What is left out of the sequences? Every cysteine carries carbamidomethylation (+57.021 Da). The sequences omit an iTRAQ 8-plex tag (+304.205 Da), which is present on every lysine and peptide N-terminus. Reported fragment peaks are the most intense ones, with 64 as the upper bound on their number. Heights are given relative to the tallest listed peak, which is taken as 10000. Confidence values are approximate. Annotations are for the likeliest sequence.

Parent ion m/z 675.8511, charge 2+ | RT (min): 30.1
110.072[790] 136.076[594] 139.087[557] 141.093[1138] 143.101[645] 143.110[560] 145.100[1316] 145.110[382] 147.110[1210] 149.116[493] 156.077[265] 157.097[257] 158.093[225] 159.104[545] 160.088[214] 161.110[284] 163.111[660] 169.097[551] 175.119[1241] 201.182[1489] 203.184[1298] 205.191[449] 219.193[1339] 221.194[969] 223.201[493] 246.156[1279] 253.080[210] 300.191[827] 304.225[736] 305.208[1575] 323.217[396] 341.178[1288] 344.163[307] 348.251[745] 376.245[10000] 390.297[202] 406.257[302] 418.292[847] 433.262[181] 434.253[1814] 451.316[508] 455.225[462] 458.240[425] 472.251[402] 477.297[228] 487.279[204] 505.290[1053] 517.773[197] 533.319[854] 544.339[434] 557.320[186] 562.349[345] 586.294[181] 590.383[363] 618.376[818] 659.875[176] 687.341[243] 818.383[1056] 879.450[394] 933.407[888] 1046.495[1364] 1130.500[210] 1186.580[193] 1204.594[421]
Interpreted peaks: {"158.09": "y1-NH3+", "175.12": "y1+", "246.16": "y2+", "390.30": "a1+", "418.29": "b1+", "455.23": "y4-NH3+", "472.25": "y4+", "533.32": "b2+", "586.29": "y5+", "687.34": "y6+", "818.38": "y7+", "879.45": "b5+", "933.41": "y8+"}
Proposed peptide: IDMTNPEAR 99%
Modified residues: only the fixed ones
Monoisotopic mass: 1349.6916 Da
Explained intensity: 16%
Cleavages seen: 7 of 8
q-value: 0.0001
Protein's organism: Penaeus vannamei
Measured neutral mass: 1349.688 Da

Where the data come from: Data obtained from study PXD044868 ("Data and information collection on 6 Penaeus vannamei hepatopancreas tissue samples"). This sample is of Penaeus vannamei origin. Sample conditions: material: hepatopancreas; treatment: white spot syndrome virus infection; time: 12 h post infection. Digestion of the proteins employed trypsin. The instrument used was Q Exactive HF.